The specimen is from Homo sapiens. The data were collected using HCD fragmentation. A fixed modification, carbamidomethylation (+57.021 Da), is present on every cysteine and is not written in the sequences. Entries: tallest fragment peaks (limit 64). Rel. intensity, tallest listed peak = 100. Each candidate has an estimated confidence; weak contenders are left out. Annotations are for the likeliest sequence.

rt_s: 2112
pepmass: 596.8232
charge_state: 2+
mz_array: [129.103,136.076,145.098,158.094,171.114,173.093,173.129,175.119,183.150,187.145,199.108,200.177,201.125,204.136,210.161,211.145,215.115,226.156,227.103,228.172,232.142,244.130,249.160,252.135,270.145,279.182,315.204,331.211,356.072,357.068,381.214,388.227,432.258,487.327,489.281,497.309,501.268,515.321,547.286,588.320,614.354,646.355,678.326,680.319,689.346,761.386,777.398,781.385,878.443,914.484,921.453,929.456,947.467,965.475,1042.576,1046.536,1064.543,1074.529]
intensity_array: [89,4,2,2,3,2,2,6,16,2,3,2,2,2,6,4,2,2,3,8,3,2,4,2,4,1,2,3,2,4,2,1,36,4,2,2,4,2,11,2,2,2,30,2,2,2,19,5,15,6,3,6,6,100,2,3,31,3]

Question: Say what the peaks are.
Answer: {"y1": 175.119, "y2": 232.142, "y3": 331.211, "y4": 432.258, "y5": 547.286, "y6": 678.326, "y7": 777.398, "y8": 878.443, "y9": 965.475, "y10": 1064.543, "b2": 228.172, "b3": 315.204, "b5": 515.321, "b6": 646.355, "b7": 761.386, "y1-NH3": 158.094, "y2-NH3": 215.115, "y9-H2O": 947.467, "y10-H2O": 1046.536, "b2-H2O": 210.161, "b2-NH3": 211.145, "b5-H2O": 497.309, "b5-H2O^2": 249.160, "a2": 200.177, "a5": 487.327, "internal-TV-CO": 173.129, "internal-TV": 201.125}

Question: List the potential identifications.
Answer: KVSTVMDTVGR (99%)

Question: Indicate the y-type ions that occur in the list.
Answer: y1, y2, y3, y4, y5, y6, y7, y8, y9 and y10.

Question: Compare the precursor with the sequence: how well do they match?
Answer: From the calculated m/z, 596.8214, an error of +3.1 ppm follows.

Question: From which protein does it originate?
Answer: Complex I assembly factor ACAD9, mitochondrial (ACAD9, Q9H845), residues 459 to 469.